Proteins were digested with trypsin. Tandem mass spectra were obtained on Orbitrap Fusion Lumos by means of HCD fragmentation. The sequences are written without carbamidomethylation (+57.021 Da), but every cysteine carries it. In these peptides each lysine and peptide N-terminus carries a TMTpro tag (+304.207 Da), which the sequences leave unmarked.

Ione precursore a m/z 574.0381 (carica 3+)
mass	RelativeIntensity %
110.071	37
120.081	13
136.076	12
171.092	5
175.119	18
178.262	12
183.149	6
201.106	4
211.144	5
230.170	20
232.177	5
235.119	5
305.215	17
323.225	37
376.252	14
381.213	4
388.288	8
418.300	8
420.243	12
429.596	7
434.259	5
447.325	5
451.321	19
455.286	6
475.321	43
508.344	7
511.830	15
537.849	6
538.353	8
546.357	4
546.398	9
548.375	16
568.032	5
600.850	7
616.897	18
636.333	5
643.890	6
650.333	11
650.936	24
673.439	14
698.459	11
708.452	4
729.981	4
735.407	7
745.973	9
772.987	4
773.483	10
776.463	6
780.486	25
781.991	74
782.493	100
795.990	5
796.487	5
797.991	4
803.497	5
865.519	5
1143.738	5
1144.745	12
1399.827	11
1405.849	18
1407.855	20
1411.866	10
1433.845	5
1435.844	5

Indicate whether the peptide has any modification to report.
Modifications to report: none.

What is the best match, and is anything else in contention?
* DGKLPLLLSR	confident

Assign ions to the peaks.
175.119,y(1)
698.459,y(6)
650.936,y(9)(2+)
420.243,b(1)
455.286,b(3)(2+)
511.830,b(4)(2+)
616.897,b(6)(2+)
673.439,b(7)(2+)
729.981,b(8)(2+)
568.032,precursor-18(3+)
305.215,tag ion

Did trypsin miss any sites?
1 left uncut: after K3.

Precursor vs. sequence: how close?
The calculated m/z equals 574.0374; accordingly, the error equals +1.2 ppm.

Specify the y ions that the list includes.
y1, y6 and y9.